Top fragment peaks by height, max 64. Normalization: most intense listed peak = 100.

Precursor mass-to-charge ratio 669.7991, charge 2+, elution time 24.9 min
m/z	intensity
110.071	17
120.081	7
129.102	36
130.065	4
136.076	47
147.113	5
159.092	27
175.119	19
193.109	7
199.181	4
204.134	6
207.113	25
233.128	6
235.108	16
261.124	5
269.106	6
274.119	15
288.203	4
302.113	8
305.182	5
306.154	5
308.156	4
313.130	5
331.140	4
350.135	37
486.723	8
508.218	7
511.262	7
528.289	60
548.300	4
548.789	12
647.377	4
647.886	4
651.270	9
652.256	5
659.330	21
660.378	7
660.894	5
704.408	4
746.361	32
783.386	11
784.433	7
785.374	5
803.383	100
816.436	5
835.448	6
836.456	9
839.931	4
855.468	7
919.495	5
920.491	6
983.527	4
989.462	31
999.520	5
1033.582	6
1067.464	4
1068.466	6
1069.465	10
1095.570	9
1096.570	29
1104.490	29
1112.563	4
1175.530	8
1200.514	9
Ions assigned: 175.119 is y1 | 528.289 is y5 | 659.330 is y6 | 746.361 is y7 | 803.383 is y8 | 989.462 is y9 | 1104.490 is y10 | 1175.530 is y11 | 235.108 is b2 | 350.135 is b3 | 511.262 is y5-NH3 | 785.374 is y8-H2O | 486.723 is y9-NH3^2+ | 207.113 is a2 | 274.119 is int(DW-CO) | 302.113 is int(DW) | 313.130 is int(WGS-H2O) | 331.140 is int(WGS) | 136.076 is imm. Y | 159.092 is imm. W
Match: YADWGSMPANAR
Confidence in the match: near certain
Monoisotopic mass: 1337.5823 Da
Precursor error: +1.0 ppm
Intensity explained: 61%
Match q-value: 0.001
Organism: Akkermansia muciniphila
Observed mass: 1337.584 Da
Termini: one end was not made by the enzyme
Order not shown by the fragments: P8-A11

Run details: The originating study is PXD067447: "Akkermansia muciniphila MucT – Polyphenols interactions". The biological material was derived from Akkermansia muciniphila ATCC BAA-835. Experimental condition: strain: MucT (ATCC BAA-835); material: cells; medium: basal medium; treatment: vehicle control; time: 12 h. Cleavage enzyme: trypsin. Setup: Orbitrap Exploris 480, HCD.